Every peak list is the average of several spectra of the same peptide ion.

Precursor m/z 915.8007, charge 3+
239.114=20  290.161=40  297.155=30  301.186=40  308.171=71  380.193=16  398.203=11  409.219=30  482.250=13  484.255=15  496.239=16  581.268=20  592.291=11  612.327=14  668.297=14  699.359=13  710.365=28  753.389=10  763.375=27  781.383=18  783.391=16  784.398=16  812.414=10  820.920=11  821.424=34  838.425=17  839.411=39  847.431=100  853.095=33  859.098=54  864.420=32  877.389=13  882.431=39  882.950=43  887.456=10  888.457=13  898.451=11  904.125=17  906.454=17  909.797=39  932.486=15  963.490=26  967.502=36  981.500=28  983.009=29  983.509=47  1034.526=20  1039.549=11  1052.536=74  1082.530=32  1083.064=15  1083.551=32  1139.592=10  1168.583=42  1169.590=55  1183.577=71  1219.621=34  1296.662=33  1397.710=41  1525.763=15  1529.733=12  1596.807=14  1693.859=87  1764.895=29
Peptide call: GIHTGDSITVAPAQTLTDKEYQIMR (prob. 0.99)
PTMs: none | Calculated mass: 2744.3803 Da | Intensity explained: 77% | Bond coverage: 18 of 24 | Protein match: Carbamoyl phosphate synthase large chain (carB, P00968) | Taxon: Escherichia coli | Order taken from the database: G1-I2, G5-D6, Y21-R25
What each peak is: 239.114: internal HT, 290.161: b3-H2O+, 297.155: internal PAQ, 308.171: b3+, 398.203: internal PAQT, 409.219: b4+, 482.250: b10-H2O++, 484.255: y7++, 581.268: b6+, 592.291: y9++, 612.327: internal PAQTLT, 668.297: b7+, 699.359: y11++, 710.365: y5+, 753.389: a8+, 781.383: b8+, 838.425: y14-H2O++, 839.411: y6+, 847.431: y14++, 859.098: y23+++, 864.420: b9-H2O+, 882.431: b9+, 882.950: y15++, 909.797: prec-H2O+++, 932.486: y16++, 963.490: b10-H2O+, 967.502: y7+, 981.500: b10+, 983.009: y17++, 983.509: y17++ iso1, 1034.526: b11-H2O+, 1039.549: y18++, 1052.536: b11+, 1082.530: y8+, 1083.064: y19++, 1083.551: y19++ iso1, 1183.577: y9+, 1219.621: y22++, 1296.662: y10+, 1397.710: y11+, 1525.763: y12+, 1596.807: y13+, 1693.859: y14+, 1764.895: y15+

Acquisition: The sample analysed here came from Escherichia coli. Note that fragmentation was by HCD.